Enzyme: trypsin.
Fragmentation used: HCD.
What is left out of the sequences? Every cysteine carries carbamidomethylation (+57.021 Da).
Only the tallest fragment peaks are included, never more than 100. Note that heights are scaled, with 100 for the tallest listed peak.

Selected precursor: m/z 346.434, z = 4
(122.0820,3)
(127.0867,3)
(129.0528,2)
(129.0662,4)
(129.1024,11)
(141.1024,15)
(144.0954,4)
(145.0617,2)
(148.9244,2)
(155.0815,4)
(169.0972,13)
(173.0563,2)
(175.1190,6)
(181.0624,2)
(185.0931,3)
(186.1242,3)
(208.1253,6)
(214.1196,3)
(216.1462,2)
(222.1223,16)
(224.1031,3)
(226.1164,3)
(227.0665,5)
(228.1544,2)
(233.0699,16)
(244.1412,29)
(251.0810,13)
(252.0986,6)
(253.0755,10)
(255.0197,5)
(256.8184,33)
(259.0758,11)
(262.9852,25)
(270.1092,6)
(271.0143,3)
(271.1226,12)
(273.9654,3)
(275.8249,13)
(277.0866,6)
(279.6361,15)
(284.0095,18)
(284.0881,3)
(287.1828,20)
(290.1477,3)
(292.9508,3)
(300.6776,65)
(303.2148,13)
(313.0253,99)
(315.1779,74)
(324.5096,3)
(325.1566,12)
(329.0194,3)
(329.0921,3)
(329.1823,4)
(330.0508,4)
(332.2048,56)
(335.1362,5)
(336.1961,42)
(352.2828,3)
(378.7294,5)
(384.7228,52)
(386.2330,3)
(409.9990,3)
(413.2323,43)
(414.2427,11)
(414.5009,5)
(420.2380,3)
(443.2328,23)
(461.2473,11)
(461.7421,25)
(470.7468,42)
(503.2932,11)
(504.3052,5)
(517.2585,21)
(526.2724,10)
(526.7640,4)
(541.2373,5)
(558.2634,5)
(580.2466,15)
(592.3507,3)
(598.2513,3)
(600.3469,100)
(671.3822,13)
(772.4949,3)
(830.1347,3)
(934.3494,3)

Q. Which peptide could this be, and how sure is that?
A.
#1 RSAQDGPAPAEKR (99%)

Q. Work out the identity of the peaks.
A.
mz,ion
127.09,internal GP-CO
141.10,internal PA-CO
145.06,internal DG-CO
155.08,internal GP
169.10,internal PA
173.06,internal DG
175.12,y1
216.15,a2
222.12,b4++
244.14,b2
256.82,y7+++
270.11,internal DGP
271.12,b5-NH3++
275.82,y8+++
279.64,b5++
287.18,a3
300.68,y5++
303.21,y2
315.18,b3
329.18,internal AEK
336.20,y6++
384.72,y7++
413.23,y8++
414.24,y3-H2O
443.23,b4
461.74,y9-H2O++
470.75,y9++
503.29,y4
541.24,b5-NH3
558.26,b5
600.35,y5
671.38,y6

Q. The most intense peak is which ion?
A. The identity of the m/z 600.3469 peak is y5: the last 5 residues (PAEKR), charge 1+.

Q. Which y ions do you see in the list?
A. y1, y2, y4, y5, y6, y7, y8 and y9.

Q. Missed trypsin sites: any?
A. 2, after R1 and K12.